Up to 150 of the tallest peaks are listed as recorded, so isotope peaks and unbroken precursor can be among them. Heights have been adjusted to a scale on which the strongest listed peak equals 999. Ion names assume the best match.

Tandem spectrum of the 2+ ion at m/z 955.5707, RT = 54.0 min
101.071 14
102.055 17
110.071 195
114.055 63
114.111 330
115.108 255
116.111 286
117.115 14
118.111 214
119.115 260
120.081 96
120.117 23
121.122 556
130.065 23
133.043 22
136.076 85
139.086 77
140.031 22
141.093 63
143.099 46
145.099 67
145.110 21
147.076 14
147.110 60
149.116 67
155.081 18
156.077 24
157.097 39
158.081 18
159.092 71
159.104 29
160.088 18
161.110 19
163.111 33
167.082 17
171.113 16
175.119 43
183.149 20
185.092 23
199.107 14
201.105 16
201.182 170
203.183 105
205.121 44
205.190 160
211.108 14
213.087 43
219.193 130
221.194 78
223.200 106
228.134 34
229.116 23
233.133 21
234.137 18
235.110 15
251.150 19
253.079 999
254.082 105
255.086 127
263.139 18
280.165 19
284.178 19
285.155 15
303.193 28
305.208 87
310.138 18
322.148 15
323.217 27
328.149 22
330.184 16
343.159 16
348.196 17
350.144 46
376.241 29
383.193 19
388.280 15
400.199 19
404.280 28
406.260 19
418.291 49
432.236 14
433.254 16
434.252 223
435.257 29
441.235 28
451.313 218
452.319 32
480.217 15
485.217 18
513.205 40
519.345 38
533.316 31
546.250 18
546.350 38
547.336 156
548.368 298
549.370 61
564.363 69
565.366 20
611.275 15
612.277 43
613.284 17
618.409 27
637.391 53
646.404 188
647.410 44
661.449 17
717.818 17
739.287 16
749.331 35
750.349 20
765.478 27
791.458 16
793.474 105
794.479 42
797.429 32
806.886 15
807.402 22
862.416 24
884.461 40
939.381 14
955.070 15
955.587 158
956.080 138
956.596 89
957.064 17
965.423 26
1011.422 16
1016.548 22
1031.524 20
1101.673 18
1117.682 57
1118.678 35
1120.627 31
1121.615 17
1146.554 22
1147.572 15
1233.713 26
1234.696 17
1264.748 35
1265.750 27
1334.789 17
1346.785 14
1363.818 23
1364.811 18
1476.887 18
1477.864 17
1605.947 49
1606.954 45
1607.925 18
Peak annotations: y1 = 451.313; y2 = 564.363; y7 = 1117.682; y8 = 1264.748; y9 = 1363.818; y10 = 1476.887; b1 = 434.252; b2 = 547.336; b3 = 646.404; b4 = 793.474; b7 = 1120.627; b8 = 1233.713; b9 = 1346.785; y2-H2O = 546.350; a1 = 406.260; a2 = 519.345; a3 = 618.409; a4 = 765.478; internal-PTE-H2O = 310.138; internal-PTE = 328.149; internal-PTEL = 441.235; E immonium = 102.055; tag reporter = 114.111; tag reporter = 115.108; tag reporter = 116.111; tag reporter = 117.115; tag reporter = 118.111; tag reporter = 119.115; tag reporter = 120.117; tag reporter = 121.122; b1 M+1 = 435.257; y1 M+1 = 452.319; y2 M+1 = 565.366; b3 M+1 = 647.410; b4 M+1 = 794.479; y7 M+1 = 1118.678; y8 M+1 = 1265.750; y9 M+1 = 1364.811
Best match: [+304.2054]-EIVFPTELIP[+15.9949]K[+304.2054]
Posterior probability: 0.50
Could also be: [+304.2054]-EIVFP[+15.9949]TELIPK[+304.2054] 0.20

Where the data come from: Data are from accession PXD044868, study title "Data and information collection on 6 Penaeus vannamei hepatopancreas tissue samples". Source species: Penaeus vannamei. Conditions of this sample: material: hepatopancreas; treatment: white spot syndrome virus infection; time: 12 h post infection. Protein cleavage by trypsin. The mass spectrometer used for acquisition was Q Exactive HF.